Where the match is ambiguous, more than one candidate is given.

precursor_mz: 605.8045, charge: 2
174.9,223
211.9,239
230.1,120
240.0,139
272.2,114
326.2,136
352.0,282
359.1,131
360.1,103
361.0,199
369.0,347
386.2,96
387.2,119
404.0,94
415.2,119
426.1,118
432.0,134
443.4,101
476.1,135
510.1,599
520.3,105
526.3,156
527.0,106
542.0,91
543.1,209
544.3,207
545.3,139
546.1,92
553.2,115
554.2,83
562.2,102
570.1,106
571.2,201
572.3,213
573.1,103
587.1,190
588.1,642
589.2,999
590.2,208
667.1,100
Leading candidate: [Gln->pyro-Glu]-QKNAQNPYHK
ID confidence: probable
Modifications: cyclisation to pyroglutamate on the N-terminus
Molecular formula: C53H79N17O16
Theoretical neutral mass: 1209.5891 Da
Bonds covered: 3 of 9
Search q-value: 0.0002
From protein: Dipeptide-binding protein (dppA, P23847)
Location: 125-134
Organism: Escherichia coli
Neutral mass: 1209.594 Da
Peak labels: 240.0 (b2); 553.2 (b5); 667.1 (b6); 526.3 (y4-H2O); 326.2 (a3)

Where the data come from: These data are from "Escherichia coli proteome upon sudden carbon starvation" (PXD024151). Sample from Escherichia coli. Digested with trypsin. Instrument = LTQ Orbitrap Elite; fragmentation = CID. The fragment scans are low resolution (about ±0.5 m/z).